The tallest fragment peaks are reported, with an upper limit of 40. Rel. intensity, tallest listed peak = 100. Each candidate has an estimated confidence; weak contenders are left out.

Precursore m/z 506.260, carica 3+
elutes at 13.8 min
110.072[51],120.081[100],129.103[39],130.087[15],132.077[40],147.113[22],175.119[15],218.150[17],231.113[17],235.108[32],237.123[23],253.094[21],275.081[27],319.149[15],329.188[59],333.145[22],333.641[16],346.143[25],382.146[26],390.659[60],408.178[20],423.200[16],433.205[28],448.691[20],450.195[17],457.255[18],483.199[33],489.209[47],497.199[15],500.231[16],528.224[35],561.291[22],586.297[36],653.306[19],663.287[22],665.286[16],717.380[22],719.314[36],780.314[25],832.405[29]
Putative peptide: RKGDEVDGVDEVAK (99%)
Mods: none; Chemical formula: C62H105N19O25; Share of listed intensity explained: 19%; Backbone bonds with an ion: 7 of 13; Source protein: Poly [ADP-ribose] polymerase 1 (PARP1, P09874); Precursor neutral mass: 1515.758 Da
Fragment assignments: 129.10 is y_1-H2O | 130.09 is y_1-NH3 | 147.11 is y_1 | 218.15 is y_2 | 457.26 is b_4 | 561.29 is y_5 | 586.30 is b_5 | 717.38 is y_7 | 832.41 is y_8

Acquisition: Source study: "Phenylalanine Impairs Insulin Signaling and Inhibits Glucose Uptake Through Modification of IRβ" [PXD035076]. Sample organism: Homo sapiens. Proteolysis was carried out with trypsin. Spectra from Orbitrap Fusion Lumos, fragmentation method HCD.